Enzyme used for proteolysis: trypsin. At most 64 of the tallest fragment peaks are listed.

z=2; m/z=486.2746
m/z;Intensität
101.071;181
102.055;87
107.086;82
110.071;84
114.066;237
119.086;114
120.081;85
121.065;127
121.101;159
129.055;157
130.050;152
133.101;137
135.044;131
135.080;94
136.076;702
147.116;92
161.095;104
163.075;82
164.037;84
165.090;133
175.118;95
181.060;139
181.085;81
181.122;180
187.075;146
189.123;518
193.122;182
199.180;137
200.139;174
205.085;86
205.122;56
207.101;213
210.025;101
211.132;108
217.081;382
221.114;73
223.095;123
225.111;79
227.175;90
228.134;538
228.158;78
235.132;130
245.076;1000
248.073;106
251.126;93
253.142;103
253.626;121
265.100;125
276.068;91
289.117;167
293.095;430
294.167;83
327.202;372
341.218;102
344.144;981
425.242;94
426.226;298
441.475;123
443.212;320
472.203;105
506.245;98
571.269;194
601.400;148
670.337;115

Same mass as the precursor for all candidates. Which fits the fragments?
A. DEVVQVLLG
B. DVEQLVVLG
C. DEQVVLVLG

Pick A, DEVVQVLLG. b and y ions matched: 6 for A, 3 for B and 4 for C.

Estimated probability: 99%
Peak identities: imm(Q) = 101.071, imm(E) = 102.055, y2 = 189.123, a2 = 217.081, b2 = 245.076, int. VVQ = 327.202, int. QVL = 341.218, b3 = 344.144, b4 = 443.212, b5 = 571.269, b6 = 670.337